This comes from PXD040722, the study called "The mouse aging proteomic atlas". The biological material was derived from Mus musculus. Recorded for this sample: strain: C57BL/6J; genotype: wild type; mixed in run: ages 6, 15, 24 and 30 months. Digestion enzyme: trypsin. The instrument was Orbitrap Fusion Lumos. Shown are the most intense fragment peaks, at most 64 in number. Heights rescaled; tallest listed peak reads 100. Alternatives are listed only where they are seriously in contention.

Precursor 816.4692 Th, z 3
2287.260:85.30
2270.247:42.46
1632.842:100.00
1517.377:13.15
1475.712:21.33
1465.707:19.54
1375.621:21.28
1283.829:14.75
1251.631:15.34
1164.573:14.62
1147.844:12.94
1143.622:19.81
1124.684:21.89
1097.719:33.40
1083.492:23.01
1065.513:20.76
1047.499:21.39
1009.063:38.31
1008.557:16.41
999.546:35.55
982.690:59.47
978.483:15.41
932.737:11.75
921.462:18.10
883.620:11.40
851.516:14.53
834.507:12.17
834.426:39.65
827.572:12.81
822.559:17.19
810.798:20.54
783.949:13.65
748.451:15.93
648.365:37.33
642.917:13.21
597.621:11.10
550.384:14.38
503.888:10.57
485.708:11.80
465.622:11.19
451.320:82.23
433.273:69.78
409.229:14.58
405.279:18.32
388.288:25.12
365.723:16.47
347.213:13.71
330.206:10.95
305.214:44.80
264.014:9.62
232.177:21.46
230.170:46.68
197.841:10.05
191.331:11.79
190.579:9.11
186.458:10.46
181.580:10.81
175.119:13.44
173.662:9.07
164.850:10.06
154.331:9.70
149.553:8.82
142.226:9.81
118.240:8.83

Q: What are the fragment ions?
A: y1 +K(tmtpro) (451.320) | y2 +K(tmtpro) (883.620) | y3 +V (982.690) | y4 +D (1097.719) | y6 +SV (1283.829) | b1 +(tmtpro)-Q (433.273) | b3 +SQ (648.365) | b5 +GE (834.426) | b6 +S (921.462) | b7 +G (978.483) | b8 +S (1065.513) | b9 +V (1164.573) | b12 +SVD (1465.707) | y14-NH3 2+ (999.546) | b8-H2O (1047.499) | a1 (405.279) | parent-NH3 3+ (810.798) | intact tag (305.214)

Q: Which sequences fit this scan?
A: (tmtpro)-QSQGESGSVSVDVK(tmtpro)K(tmtpro) (firm)

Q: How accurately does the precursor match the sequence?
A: The calculated value is m/z 816.4689, and the resulting error is +0.4 ppm.

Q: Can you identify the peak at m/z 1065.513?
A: The peak at m/z 1065.513 is assigned to b8, which represents the first 8 residues (QSQGESGS), charge 1+.